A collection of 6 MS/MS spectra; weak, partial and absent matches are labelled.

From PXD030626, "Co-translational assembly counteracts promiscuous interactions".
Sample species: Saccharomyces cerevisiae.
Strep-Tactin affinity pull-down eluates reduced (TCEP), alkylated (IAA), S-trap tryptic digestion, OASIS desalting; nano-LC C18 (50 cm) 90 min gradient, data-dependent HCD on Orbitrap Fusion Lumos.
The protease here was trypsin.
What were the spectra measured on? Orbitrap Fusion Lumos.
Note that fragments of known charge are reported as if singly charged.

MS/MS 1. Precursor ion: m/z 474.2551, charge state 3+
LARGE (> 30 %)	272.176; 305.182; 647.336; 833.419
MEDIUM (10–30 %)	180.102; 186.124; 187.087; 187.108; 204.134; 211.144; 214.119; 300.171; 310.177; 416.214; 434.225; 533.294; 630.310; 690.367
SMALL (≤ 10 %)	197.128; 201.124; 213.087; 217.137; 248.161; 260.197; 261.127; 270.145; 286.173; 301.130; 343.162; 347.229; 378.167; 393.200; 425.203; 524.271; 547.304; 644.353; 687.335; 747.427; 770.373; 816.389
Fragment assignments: no assignments
Hits: no peptide assigned

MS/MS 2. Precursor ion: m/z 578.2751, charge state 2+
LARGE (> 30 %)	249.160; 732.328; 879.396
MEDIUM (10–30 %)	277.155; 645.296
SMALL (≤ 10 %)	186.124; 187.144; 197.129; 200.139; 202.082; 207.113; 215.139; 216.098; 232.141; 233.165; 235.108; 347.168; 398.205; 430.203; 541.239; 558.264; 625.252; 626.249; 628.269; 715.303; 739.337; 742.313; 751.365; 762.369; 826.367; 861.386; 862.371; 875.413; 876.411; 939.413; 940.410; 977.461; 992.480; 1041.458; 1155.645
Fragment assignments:
  430.203 y4+
  558.264 y5+ +Q
  645.296 y6+ +S
  732.328 y7+ +S
  879.396 y8+ +F
  992.480 y9+ +I
  277.155 b2+ +YI
  541.239 y5-NH3+
  628.269 y6-NH3+
  715.303 y7-NH3+
  861.386 y8-H2O+
  862.371 b8-H2O+
  249.160 a2+
  207.113 int(FS-CO)
  216.098 int(SQ)
  235.108 int(FS)
Hits: {"YIFSSQN[Ammonia-loss]GTR": "weak, 45%", "YIFSSQ[Ammonia-loss]NGTR": "very weak, 15%"}

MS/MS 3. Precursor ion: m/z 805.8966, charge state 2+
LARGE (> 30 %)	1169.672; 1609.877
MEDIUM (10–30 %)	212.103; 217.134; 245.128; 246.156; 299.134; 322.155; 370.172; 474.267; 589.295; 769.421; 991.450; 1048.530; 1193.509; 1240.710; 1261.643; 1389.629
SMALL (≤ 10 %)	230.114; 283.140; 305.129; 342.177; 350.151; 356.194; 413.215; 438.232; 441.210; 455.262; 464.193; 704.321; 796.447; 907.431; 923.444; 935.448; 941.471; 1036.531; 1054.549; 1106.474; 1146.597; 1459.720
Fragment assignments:
  356.194 y3+ +HSL
  935.448 y8+
  1048.530 y9+ +L
  1261.643 y11+ +NV
  350.151 b2+ +WY
  464.193 b3+ +N
  322.155 a2+
Hits: {"WYNVLTDSLYHSL": "strong, 90%"}
Precursor error: +0.6 ppm; Protein: Nucleoporin NUP82 (NUP82, P40368); Stretches of unproven order: W1-Y2, T6-Y10, H11-L13

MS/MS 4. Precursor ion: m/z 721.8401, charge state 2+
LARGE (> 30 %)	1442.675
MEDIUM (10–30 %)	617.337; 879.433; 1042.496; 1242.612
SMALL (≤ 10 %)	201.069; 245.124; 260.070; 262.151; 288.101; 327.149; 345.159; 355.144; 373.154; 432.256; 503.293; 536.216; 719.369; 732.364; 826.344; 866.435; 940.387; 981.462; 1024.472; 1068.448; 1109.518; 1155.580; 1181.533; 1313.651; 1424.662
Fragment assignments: no assignments
Hits: no reliable match

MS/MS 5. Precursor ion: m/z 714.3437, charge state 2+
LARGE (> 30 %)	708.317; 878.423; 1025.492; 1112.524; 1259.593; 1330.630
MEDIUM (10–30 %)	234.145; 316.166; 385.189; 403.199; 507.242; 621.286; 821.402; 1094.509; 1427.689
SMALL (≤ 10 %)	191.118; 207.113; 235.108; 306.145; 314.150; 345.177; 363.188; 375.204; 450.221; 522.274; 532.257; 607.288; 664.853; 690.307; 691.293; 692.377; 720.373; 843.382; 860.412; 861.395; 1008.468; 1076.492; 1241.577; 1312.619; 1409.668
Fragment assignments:
  234.145 y2+ +SK
  363.188 y3+ +E
  450.221 y4+ +S
  507.242 y5+ +G
  621.286 y6+ +N
  708.317 y7+ +S
  821.402 y8+ +I
  878.423 y9+ +G
  1025.492 y10+ +F
  1112.524 y11+ +S
  1259.593 y12+ +F
  1330.630 y13+ +A
  316.166 b3+ +PAF
  403.199 b4+ +S
  607.288 b6+ +FG
  720.373 b7+ +I
  345.177 y3-H2O+
  690.307 y7-H2O+
  691.293 y7-NH3+
  860.412 y9-H2O+
  861.395 y9-NH3+
  1008.468 y10-NH3+
  1094.509 y11-H2O+
  1241.577 y12-H2O+
  1312.619 y13-H2O+
  385.189 b4-H2O+
  532.257 b5-H2O+
  375.204 a4+
  692.377 a7+
  1427.689 precursor+
  207.113 int(FS-CO)
  235.108 int(FS)
  306.145 int(AFS)
Hits: {"PAFSFGISNGSESK": "very strong, 99%"}
Precursor error: -0.0 ppm; Protein: Nucleoporin NUP2 (NUP2, P32499); Stretches of unproven order: S13-K14

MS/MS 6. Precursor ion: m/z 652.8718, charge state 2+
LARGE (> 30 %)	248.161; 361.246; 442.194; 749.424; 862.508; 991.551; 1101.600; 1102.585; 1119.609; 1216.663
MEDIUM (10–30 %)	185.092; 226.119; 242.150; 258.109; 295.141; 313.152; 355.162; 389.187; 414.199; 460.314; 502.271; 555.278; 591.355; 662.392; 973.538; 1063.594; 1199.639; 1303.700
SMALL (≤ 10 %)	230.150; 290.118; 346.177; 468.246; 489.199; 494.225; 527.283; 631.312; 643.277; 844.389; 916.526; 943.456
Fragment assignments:
  916.526 y8+
  1063.594 y9+ +F
  242.150 b2+ +LQ
Hits: {"LQFGTWIIQAK": "weak, 45%"}